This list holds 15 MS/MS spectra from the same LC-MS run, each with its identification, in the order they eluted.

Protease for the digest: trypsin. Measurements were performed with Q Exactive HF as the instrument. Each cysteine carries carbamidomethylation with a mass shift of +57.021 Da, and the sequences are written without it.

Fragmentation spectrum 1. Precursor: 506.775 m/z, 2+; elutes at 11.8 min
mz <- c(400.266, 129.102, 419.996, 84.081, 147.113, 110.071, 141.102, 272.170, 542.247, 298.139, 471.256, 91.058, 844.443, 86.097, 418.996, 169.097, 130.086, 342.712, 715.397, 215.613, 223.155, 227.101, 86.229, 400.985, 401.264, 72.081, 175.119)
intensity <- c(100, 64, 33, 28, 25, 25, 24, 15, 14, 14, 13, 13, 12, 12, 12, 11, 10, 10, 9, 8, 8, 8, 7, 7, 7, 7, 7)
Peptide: APEVTDPKR
Confidence in the match: very strong, 98%
Matched peaks: [(72.081, "immonium V"), (84.081, "immonium K-NH3"), (141.102, "a2"), (169.097, "b2"), (175.119, "y1"), (298.139, "b3"), (400.266, "y3"), (471.256, "y8^2+"), (542.247, "internal-PEVTD"), (844.443, "y7")]

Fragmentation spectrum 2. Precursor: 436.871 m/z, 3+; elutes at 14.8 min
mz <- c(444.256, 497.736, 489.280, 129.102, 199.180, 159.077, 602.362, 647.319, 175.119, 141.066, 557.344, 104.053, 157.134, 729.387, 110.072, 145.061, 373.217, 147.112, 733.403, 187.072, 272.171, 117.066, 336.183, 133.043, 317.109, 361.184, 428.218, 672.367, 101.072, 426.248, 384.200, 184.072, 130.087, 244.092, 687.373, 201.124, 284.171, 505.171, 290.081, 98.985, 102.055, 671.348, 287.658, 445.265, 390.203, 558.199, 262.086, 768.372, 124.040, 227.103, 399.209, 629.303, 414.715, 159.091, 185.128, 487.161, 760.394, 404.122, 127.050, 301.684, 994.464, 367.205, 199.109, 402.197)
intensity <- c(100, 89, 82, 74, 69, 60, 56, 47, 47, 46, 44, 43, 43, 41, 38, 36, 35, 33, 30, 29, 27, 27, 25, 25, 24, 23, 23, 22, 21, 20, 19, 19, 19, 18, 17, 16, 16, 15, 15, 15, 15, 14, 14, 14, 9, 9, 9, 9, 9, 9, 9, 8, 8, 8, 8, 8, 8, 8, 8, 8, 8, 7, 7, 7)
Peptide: CENTAMLGERK
Confidence in the match: very strong, 99%
Matched peaks: [(102.055, "immonium E"), (104.053, "immonium M"), (129.102, "y1-H2O"), (130.087, "y1-NH3"), (133.043, "a1"), (147.112, "y1"), (262.086, "a2"), (290.081, "b2"), (301.684, "y5^2+"), (367.205, "y6^2+"), (404.122, "b3"), (487.161, "b4-H2O"), (489.280, "y4"), (505.171, "b4"), (558.199, "b5-H2O"), (602.362, "y5"), (733.403, "y6")]

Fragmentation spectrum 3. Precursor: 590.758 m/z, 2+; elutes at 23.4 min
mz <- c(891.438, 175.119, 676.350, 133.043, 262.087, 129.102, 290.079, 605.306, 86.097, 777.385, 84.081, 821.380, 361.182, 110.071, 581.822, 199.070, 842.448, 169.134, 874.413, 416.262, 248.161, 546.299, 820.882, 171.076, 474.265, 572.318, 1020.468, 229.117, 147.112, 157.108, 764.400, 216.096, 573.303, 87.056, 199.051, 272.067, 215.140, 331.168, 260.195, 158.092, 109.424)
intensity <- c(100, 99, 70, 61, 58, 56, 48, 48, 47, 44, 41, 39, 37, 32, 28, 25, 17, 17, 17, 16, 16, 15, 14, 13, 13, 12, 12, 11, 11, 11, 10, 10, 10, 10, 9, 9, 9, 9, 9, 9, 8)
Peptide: CENTAMLGER
Confidence in the match: very strong, 99%
Matched peaks: [(86.097, "immonium L/I"), (87.056, "immonium N"), (133.043, "a1"), (157.108, "y1-H2O"), (158.092, "y1-NH3"), (175.119, "y1"), (216.096, "internal-NT"), (262.087, "a2"), (272.067, "b2-H2O"), (290.079, "b2"), (361.182, "y3"), (474.265, "y4"), (605.306, "y5"), (676.350, "y6"), (777.385, "y7"), (874.413, "y8-NH3"), (891.438, "y8"), (1020.468, "y9")]

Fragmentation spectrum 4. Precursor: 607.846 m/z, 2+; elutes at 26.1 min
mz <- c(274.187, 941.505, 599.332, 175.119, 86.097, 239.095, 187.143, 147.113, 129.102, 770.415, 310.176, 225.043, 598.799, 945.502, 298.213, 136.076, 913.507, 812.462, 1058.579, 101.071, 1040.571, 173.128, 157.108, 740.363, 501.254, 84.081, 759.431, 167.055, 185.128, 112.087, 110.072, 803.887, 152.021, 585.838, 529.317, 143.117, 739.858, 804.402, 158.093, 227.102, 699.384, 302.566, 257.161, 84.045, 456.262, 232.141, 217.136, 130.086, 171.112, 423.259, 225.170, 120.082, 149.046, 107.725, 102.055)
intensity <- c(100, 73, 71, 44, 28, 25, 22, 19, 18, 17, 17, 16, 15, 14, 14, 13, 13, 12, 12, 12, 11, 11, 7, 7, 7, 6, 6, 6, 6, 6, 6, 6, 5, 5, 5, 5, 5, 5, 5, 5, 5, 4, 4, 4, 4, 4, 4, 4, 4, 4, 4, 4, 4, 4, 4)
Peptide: RIGEATALEVR
Confidence in the match: very strong, 99%
Matched peaks: [(84.045, "immonium E-H2O"), (86.097, "immonium L/I"), (102.055, "immonium E"), (112.087, "immonium R-NH3"), (143.117, "internal-IG-CO"), (157.108, "y1-H2O"), (158.093, "y1-NH3"), (171.112, "internal-IG"), (175.119, "y1"), (185.128, "internal-AL"), (257.161, "y2-NH3"), (274.187, "y2"), (456.262, "b4"), (599.332, "precursor-NH3^2+"), (699.384, "b7"), (759.431, "y7"), (812.462, "b8"), (913.507, "a9"), (941.505, "b9"), (945.502, "y9"), (1040.571, "b10"), (1058.579, "y10")]

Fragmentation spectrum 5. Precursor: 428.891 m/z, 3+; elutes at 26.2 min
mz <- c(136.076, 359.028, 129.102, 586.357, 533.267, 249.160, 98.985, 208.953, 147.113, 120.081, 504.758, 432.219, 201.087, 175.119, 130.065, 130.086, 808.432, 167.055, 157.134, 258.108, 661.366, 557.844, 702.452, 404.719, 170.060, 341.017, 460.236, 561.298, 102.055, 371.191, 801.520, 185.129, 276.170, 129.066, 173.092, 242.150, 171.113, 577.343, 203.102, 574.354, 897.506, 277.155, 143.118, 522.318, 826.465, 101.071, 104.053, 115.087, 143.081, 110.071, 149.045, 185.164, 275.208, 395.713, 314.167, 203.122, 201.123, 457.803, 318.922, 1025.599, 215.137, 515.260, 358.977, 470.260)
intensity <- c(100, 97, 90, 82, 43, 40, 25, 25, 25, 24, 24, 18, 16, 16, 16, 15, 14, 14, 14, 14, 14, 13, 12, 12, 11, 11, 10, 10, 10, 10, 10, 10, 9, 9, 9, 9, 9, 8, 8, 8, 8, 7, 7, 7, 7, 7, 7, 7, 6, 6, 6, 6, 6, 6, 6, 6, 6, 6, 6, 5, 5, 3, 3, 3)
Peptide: YLAEFKTGAER
Confidence in the match: very strong, 99%
Matched peaks: [(102.055, "immonium E"), (120.081, "immonium F"), (136.076, "immonium Y"), (175.119, "y1"), (249.160, "a2"), (258.108, "internal-GAE"), (277.155, "b2"), (395.713, "y7-H2O^2+"), (404.719, "y7^2+"), (432.219, "y4"), (460.236, "y8-H2O^2+"), (504.758, "y9^2+"), (515.260, "y5-H2O"), (533.267, "y5"), (561.298, "y10^2+"), (661.366, "y6"), (808.432, "y7")]
Another precursor seems to contribute: IGAELVKEVAKK [z=3] - y1 147.113, b2 171.113, b3 242.150, y2 275.208, b4 371.191, y5 574.354, y6 702.452, y7 801.520

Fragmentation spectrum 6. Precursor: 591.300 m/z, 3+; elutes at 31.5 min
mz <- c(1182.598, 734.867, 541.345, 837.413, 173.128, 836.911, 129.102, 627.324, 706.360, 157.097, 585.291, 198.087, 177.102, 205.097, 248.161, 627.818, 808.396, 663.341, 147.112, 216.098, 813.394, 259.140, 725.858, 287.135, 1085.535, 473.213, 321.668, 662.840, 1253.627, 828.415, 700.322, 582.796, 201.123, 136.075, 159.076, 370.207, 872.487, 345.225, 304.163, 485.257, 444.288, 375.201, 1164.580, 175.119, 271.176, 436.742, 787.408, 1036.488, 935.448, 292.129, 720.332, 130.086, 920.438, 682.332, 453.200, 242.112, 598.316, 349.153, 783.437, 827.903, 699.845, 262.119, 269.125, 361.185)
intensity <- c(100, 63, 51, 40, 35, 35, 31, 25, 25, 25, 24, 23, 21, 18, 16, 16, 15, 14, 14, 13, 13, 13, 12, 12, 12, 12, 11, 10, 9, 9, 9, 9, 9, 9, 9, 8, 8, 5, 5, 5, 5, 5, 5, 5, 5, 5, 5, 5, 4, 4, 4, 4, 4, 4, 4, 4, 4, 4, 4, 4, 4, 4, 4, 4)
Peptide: VGFGSAAPGSKLDSSYTK
Confidence in the match: very strong, 99%
Matched peaks: [(129.102, "a2"), (130.086, "y1-NH3"), (136.075, "immonium Y"), (147.112, "y1"), (157.097, "b2"), (159.076, "internal-SA"), (177.102, "internal-GF-CO"), (198.087, "internal-GSA-H2O"), (205.097, "internal-GF"), (216.098, "internal-GSA"), (242.112, "internal-PGS"), (248.161, "y2"), (262.119, "internal-GFG"), (287.135, "internal-GSAA"), (292.129, "internal-FGS"), (304.163, "b3"), (349.153, "internal-GFGS"), (361.185, "b4"), (370.207, "internal-PGSK"), (582.796, "y11-H2O^2+"), (585.291, "y5"), (598.316, "internal-PGSKLD"), (627.324, "y12^2+"), (662.840, "y13^2+"), (663.341, "y13^2+ iso1"), (700.322, "y6"), (706.360, "y14^2+"), (725.858, "y15-H2O^2+"), (734.867, "y15^2+"), (808.396, "y16^2+"), (813.394, "y7"), (827.903, "y17-H2O^2+"), (828.415, "y17-NH3^2+"), (836.911, "y17^2+"), (837.413, "y17^2+ iso1"), (1085.535, "y10"), (1164.580, "y11-H2O"), (1182.598, "y11"), (1253.627, "y12")]

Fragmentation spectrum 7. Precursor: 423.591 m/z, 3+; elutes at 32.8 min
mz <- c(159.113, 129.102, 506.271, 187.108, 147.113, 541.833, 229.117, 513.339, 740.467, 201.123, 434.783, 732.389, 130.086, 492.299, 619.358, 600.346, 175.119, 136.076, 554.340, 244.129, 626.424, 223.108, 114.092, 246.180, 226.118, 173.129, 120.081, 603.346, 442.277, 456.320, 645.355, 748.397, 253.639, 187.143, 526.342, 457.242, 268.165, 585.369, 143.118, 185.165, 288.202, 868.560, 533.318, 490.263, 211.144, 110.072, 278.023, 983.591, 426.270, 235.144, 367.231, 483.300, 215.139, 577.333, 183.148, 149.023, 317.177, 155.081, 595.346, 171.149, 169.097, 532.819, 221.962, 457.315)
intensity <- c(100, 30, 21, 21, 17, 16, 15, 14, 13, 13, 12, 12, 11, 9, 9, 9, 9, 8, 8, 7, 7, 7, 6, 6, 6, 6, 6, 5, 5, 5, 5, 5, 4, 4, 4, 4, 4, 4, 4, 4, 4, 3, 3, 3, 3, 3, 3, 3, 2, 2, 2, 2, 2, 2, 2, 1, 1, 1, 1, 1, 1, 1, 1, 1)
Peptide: SVVDKNLGPLVK
Confidence in the match: very strong, 99%
Matched peaks: [(129.102, "y1-H2O"), (130.086, "y1-NH3"), (147.113, "y1"), (155.081, "internal-GP"), (159.113, "a2"), (169.097, "b2-H2O"), (183.148, "internal-PL-CO"), (187.108, "b2"), (211.144, "internal-PL"), (244.129, "internal-DK"), (246.180, "y2"), (268.165, "b3-H2O"), (367.231, "internal-GPLV"), (426.270, "y8-NH3^2+"), (434.783, "y8^2+"), (456.320, "y4"), (457.242, "internal-VDKN"), (492.299, "y9^2+"), (513.339, "y5"), (533.318, "y10-NH3^2+"), (541.833, "y10^2+"), (626.424, "y6"), (740.467, "y7"), (868.560, "y8"), (983.591, "y9")]

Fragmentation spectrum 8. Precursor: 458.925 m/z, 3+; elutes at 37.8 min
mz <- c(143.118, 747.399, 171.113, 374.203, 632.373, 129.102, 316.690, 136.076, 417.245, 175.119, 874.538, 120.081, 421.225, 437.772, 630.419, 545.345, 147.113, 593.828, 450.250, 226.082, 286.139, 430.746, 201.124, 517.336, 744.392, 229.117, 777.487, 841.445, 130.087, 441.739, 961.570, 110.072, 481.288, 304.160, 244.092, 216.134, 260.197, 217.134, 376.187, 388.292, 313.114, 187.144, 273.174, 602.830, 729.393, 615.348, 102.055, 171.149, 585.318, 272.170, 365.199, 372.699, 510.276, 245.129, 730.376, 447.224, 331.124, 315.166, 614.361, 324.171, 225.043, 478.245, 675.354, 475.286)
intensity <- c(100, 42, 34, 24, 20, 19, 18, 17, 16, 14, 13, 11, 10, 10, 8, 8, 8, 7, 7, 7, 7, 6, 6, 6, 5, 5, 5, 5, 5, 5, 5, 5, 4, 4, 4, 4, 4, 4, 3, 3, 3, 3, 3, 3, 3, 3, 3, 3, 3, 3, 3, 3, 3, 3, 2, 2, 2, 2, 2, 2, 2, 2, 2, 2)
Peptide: AVENSPFLEKLK
Confidence in the match: very strong, 99%
Matched peaks: [(102.055, "immonium E"), (120.081, "immonium F"), (129.102, "y1-H2O"), (130.087, "y1-NH3"), (143.118, "a2"), (147.113, "y1"), (171.113, "b2"), (201.124, "internal-VE-CO"), (217.134, "internal-PF-CO"), (226.082, "internal-EN-H2O"), (229.117, "internal-VE"), (244.092, "internal-EN"), (245.129, "internal-PF"), (260.197, "y2"), (313.114, "internal-ENS-H2O"), (331.124, "internal-ENS"), (388.292, "y3"), (437.772, "y7^2+"), (481.288, "y8^2+"), (517.336, "y4"), (593.828, "y10-H2O^2+"), (602.830, "y10^2+"), (615.348, "internal-PFLEK"), (630.419, "y5"), (777.487, "y6"), (874.538, "y7"), (961.570, "y8")]

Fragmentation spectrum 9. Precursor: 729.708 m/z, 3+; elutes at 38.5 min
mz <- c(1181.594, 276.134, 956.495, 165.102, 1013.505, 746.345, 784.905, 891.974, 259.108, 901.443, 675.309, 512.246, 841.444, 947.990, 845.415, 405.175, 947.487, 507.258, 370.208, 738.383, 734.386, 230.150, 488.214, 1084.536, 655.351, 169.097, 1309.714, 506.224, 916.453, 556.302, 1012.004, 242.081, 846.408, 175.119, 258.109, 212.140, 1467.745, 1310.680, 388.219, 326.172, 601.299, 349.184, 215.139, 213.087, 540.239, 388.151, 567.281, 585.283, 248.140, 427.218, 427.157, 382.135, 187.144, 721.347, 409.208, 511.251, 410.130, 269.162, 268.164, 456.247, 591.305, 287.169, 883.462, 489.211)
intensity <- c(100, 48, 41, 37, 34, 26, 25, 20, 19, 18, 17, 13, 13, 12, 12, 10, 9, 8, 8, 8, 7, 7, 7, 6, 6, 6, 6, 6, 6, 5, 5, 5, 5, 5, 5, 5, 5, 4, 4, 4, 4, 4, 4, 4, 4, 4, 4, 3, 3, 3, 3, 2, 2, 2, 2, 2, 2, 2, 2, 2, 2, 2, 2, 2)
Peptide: FQETITGTKPAPAVAYYSSR
Confidence in the match: very strong, 99%
Matched peaks: [(169.097, "internal-PA"), (175.119, "y1"), (187.144, "internal-TI-CO"), (212.140, "internal-TK-H2O"), (215.139, "internal-TI"), (230.150, "internal-TK"), (248.140, "a2"), (258.109, "internal-QE"), (259.108, "b2-NH3"), (268.164, "internal-PAV"), (269.162, "internal-GTK-H2O"), (276.134, "b2"), (287.169, "internal-GTK"), (349.184, "y3"), (388.151, "b3-NH3"), (388.219, "internal-TGTK"), (405.175, "b3"), (488.214, "b4-H2O"), (506.224, "b4"), (507.258, "y9^2+"), (512.246, "y4"), (591.305, "y11^2+"), (601.299, "b5-H2O"), (655.351, "y12^2+"), (675.309, "y5"), (734.386, "y14^2+"), (746.345, "y6"), (784.905, "y15^2+"), (841.444, "y16^2+"), (845.415, "y7"), (883.462, "y17-NH3^2+"), (891.974, "y17^2+"), (916.453, "y8"), (947.487, "y18-H2O^2+"), (947.990, "y18-NH3^2+"), (956.495, "y18^2+"), (1012.004, "y19-NH3^2+"), (1013.505, "y9"), (1084.536, "y10"), (1181.594, "y11"), (1467.745, "y14")]

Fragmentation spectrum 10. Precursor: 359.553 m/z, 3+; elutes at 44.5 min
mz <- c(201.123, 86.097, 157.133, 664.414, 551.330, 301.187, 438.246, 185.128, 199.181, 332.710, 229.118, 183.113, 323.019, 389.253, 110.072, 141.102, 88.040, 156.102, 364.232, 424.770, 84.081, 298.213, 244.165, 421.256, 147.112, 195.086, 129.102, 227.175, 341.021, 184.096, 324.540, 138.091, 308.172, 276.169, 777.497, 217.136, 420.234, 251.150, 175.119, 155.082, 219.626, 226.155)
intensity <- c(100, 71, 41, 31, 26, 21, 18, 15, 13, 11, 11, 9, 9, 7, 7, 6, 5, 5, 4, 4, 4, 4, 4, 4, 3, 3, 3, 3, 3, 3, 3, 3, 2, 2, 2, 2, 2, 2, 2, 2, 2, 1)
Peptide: DLALLIHGPK
Confidence in the match: very strong, 99%
Matched peaks: [(84.081, "immonium K-NH3"), (86.097, "immonium L/I"), (88.040, "a1"), (110.072, "immonium H"), (129.102, "y1-H2O"), (147.112, "y1"), (155.082, "internal-GP"), (157.133, "internal-LA-CO"), (185.128, "internal-LA"), (195.086, "internal-HG"), (199.181, "internal-LL-CO"), (201.123, "a2"), (219.626, "y4^2+"), (226.155, "y2-H2O"), (227.175, "internal-LL"), (229.118, "b2"), (244.165, "y2"), (251.150, "internal-IH"), (276.169, "y5^2+"), (298.213, "internal-LAL"), (301.187, "y3"), (308.172, "internal-IHG"), (332.710, "y6^2+"), (364.232, "internal-LIH"), (389.253, "y7^2+"), (420.234, "y4-H2O"), (421.256, "internal-LIHG"), (424.770, "y8^2+"), (438.246, "y4"), (551.330, "y5"), (664.414, "y6"), (777.497, "y7")]

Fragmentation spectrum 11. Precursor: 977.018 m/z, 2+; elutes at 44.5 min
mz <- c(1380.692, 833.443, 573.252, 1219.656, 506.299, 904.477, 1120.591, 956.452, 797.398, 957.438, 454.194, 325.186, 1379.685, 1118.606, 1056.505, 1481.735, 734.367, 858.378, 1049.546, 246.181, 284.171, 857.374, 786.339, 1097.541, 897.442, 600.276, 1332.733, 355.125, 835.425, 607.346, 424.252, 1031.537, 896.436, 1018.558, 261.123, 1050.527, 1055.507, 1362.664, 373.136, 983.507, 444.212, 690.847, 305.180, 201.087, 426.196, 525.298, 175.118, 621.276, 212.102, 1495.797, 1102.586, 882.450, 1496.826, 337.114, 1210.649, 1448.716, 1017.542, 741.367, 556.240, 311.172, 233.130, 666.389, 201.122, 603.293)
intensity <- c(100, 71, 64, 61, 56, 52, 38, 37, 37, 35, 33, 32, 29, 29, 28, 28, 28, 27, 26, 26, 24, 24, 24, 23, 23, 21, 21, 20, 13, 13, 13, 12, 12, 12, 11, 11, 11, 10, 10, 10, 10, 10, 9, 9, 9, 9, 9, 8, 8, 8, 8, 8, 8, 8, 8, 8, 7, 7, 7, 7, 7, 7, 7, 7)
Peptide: KAEEYLTTIAPETPYVK
Confidence in the match: very strong, 99%
Matched peaks: [(246.181, "y2"), (311.172, "b3-H2O"), (506.299, "y4"), (607.346, "y5"), (621.276, "b5"), (734.367, "b6"), (833.443, "y7"), (835.425, "b7"), (904.477, "y8"), (1017.542, "y9"), (1031.537, "b9-H2O"), (1049.546, "b9"), (1102.586, "b10-H2O"), (1118.606, "y10"), (1120.591, "b10"), (1219.656, "y11"), (1332.733, "y12"), (1495.797, "y13")]

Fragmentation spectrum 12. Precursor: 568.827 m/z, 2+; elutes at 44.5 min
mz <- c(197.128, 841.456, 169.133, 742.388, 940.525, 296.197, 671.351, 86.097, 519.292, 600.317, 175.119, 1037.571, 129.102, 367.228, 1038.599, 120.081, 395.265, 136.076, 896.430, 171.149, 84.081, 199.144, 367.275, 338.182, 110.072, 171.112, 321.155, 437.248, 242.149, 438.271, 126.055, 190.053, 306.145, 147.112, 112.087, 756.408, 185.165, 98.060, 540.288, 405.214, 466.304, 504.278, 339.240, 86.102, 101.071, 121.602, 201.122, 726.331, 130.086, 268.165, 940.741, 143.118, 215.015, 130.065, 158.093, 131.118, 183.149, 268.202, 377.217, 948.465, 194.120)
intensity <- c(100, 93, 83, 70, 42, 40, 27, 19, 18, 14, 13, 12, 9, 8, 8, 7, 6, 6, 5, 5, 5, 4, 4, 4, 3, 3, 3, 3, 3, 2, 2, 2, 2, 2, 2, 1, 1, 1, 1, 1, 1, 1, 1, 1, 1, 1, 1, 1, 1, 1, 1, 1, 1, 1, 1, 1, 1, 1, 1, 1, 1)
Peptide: VPVVAAYVYR
Confidence in the match: very strong, 99%
Matched peaks: [(112.087, "immonium R-NH3"), (136.076, "immonium Y"), (143.118, "internal-VA-CO"), (158.093, "y1-NH3"), (169.133, "a2"), (171.112, "internal-VA"), (171.149, "internal-VV-CO"), (175.119, "y1"), (197.128, "b2"), (199.144, "internal-VV"), (242.149, "internal-VAA"), (268.202, "a3"), (296.197, "b3"), (306.145, "internal-AAY"), (321.155, "y2-NH3"), (338.182, "y2"), (395.265, "b4"), (405.214, "internal-VAAY"), (437.248, "y3"), (438.271, "internal-PVVAA"), (466.304, "b5"), (519.292, "y9^2+"), (600.317, "y4"), (671.351, "y5"), (742.388, "y6"), (841.456, "y7"), (940.525, "y8"), (1037.571, "y9")]

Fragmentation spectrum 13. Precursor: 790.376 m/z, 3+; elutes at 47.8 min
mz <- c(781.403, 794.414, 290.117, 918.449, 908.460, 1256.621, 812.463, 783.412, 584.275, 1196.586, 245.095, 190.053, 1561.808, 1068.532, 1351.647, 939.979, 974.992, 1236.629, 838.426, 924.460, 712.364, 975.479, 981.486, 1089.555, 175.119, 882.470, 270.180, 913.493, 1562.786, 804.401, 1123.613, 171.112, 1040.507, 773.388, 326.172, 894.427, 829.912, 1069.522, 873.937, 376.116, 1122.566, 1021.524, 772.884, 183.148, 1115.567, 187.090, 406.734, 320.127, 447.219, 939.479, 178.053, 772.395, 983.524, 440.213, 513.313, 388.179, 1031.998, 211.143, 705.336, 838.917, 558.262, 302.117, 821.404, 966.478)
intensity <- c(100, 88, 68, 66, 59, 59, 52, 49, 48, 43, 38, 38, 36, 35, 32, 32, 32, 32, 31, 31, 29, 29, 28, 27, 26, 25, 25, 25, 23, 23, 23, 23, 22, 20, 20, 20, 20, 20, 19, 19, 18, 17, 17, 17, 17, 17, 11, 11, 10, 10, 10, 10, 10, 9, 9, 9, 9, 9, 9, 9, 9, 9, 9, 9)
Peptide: SAMMTTANPLDNTLNPIHENGK
Confidence in the match: very strong, 99%
Matched peaks: [(183.148, "internal-PL-CO"), (211.143, "internal-PL"), (290.117, "b3"), (326.172, "internal-PLD"), (388.179, "internal-TTAN"), (440.213, "internal-NPLD"), (447.219, "y4"), (584.275, "y5"), (772.395, "y14-H2O^2+"), (772.884, "y14-NH3^2+"), (773.388, "y14-NH3^2+ iso1"), (781.403, "y14^2+"), (794.414, "y7"), (829.912, "y15-NH3^2+"), (838.426, "y15^2+"), (873.937, "y16^2+"), (908.460, "y8"), (924.460, "y17^2+"), (966.478, "y18-NH3^2+"), (974.992, "y18^2+"), (1021.524, "y9"), (1031.998, "y19-NH3^2+"), (1040.507, "y19^2+"), (1236.629, "y11"), (1351.647, "y12"), (1561.808, "y14")]

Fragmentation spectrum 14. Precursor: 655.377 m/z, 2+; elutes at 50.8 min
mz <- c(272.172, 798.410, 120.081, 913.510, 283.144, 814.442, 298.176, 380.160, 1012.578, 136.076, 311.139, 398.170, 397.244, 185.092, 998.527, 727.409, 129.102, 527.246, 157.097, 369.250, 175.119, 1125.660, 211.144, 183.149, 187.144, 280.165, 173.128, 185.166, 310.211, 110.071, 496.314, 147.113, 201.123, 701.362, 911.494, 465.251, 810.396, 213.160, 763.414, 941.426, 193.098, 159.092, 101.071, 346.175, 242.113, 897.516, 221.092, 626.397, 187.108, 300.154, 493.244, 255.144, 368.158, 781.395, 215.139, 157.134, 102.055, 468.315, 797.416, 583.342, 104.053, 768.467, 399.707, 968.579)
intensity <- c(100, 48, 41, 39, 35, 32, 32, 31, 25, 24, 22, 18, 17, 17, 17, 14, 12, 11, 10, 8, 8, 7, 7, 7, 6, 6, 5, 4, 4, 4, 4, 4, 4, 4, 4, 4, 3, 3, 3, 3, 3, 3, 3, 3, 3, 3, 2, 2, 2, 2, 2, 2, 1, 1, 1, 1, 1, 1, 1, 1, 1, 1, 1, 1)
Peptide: SPIVVSPLRIND
Confidence in the match: strong, 90%
Matched peaks: [(157.097, "a2"), (185.092, "b2"), (280.165, "b3-H2O"), (298.176, "b3"), (310.211, "internal-PIV"), (369.250, "a4"), (397.244, "b4"), (468.315, "a5"), (496.314, "b5"), (583.342, "b6"), (727.409, "y6"), (797.416, "y7-NH3"), (814.442, "y7"), (913.510, "y8"), (1012.578, "y9"), (1125.660, "y10")]

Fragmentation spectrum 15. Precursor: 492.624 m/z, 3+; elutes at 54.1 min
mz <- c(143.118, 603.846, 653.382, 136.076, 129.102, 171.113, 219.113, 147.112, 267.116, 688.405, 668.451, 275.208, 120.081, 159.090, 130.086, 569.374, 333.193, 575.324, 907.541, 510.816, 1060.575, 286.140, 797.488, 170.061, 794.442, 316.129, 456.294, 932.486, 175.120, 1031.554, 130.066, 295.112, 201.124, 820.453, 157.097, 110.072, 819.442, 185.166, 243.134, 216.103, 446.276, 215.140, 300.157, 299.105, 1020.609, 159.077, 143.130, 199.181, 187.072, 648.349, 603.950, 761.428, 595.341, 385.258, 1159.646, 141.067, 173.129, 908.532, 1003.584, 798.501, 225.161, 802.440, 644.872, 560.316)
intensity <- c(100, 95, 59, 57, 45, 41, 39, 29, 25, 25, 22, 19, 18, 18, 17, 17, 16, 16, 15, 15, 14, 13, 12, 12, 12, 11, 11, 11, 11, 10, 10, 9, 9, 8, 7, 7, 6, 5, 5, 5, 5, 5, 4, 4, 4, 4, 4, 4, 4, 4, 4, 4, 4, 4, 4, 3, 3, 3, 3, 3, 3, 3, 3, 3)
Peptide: GLVGEIISRFEKK
Confidence in the match: very strong, 99%
Matched peaks: [(120.081, "immonium F"), (129.102, "y1-H2O"), (130.086, "y1-NH3"), (143.118, "a2"), (147.112, "y1"), (157.097, "internal-VG"), (159.077, "internal-GE-CO"), (171.113, "b2"), (173.129, "internal-IS-CO"), (187.072, "internal-GE"), (201.124, "internal-IS"), (215.140, "internal-EI-CO"), (243.134, "internal-EI"), (275.208, "y2"), (286.140, "internal-VGE"), (300.157, "internal-GEI"), (510.816, "y8^2+"), (575.324, "y9^2+"), (595.341, "y10-NH3^2+"), (603.846, "y10^2+"), (644.872, "y11-NH3^2+"), (653.382, "y11^2+"), (794.442, "y6"), (907.541, "y7"), (908.532, "b9-NH3"), (1003.584, "y8-NH3"), (1020.609, "y8")]
Another precursor seems to contribute: WEVLAPLR [z=2] - y1 175.120, b2 316.129, y3 385.258, y4 456.294, y5 569.374, y7 797.488